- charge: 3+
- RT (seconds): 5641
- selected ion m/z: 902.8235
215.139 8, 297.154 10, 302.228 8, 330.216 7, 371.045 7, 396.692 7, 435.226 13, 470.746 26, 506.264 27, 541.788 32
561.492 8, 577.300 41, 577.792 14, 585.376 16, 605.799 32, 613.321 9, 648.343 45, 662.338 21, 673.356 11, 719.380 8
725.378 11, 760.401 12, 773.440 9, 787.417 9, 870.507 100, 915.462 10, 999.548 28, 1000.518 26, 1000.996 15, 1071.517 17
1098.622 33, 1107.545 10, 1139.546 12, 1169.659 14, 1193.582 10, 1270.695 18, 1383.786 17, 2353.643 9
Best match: PSVLHNTGM[Oxidation]K[Lactyl]GIITAVEPSTPTVLR (prob. 0.40)
Fragment ions: 215.139 (int(IT)), 585.376 (y5), 605.799 (b11++), 648.343 (b6), 662.338 (b12++), 760.401 (b14-H2O++), 773.440 (y7), 870.507 (y8), 999.548 (y9), 1098.622 (y10), 1169.659 (y11), 1193.582 (b11-NH3), 1270.695 (y12), 1383.786 (y13)

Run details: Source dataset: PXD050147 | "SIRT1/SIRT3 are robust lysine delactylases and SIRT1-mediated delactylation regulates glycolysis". Species: Homo sapiens. Experimental condition: strain: HepG2; material: cells; health: hepatoblastoma; genotype: wild type; extract: lysine lactylation peptide enrichment (pan anti-Kla). For digestion, trypsin was used. MS instrument: Q Exactive HF | fragmentation: HCD.